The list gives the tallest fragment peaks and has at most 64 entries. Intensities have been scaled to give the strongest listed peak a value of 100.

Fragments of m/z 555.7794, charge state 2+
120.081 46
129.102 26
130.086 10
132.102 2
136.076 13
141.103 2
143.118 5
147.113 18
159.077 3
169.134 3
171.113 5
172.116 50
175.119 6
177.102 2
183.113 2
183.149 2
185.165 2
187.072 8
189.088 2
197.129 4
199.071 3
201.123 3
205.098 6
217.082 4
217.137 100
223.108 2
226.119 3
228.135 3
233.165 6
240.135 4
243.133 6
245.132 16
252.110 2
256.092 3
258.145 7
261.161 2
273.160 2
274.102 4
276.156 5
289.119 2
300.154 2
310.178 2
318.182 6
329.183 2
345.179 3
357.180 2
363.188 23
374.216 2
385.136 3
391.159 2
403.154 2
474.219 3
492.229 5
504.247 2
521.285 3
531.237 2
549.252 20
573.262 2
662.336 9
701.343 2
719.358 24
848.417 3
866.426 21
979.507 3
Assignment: MLFGLGESEK
How sure: firm, 99%
Other candidates: nothing close
Mass error: +1.4 ppm; Protein match: Tetratricopeptide repeat protein (TDE_1372, Q73MY4); Residues: 403-412; Organism: Treponema denticola
Fragment annotation:
147.113 → y1
276.156 → y2
363.188 → y3
492.229 → y4
549.252 → y5
662.336 → y6
719.358 → y7
866.426 → y8
979.507 → y9
245.132 → b2
129.102 → y1-H2O
130.086 → y1-NH3
258.145 → y2-H2O
345.179 → y3-H2O
474.219 → y4-H2O
531.237 → y5-H2O
701.343 → y7-H2O
848.417 → y8-H2O
217.137 → a2
143.118 → int GL-CO
159.077 → int GE-CO
171.113 → int GL
177.102 → int FG-CO
187.072 → int GE
189.088 → int ES-CO
199.071 → int ES-H2O
205.098 → int FG
217.082 → int ES
228.135 → int GLG
233.165 → int LF-CO
256.092 → int GES-H2O
261.161 → int LF
274.102 → int GES
300.154 → int LGE
318.182 → int LFG
357.180 → int GLGE
120.081 → F immonium

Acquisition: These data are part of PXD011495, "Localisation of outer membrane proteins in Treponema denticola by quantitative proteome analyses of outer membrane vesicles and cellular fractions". Biological source: Treponema denticola ATCC 35405. Sample details: strain: ATCC 35405. Proteins were proteolysed with trypsin. Recorded with HCD fragmentation (instrument: Q Exactive).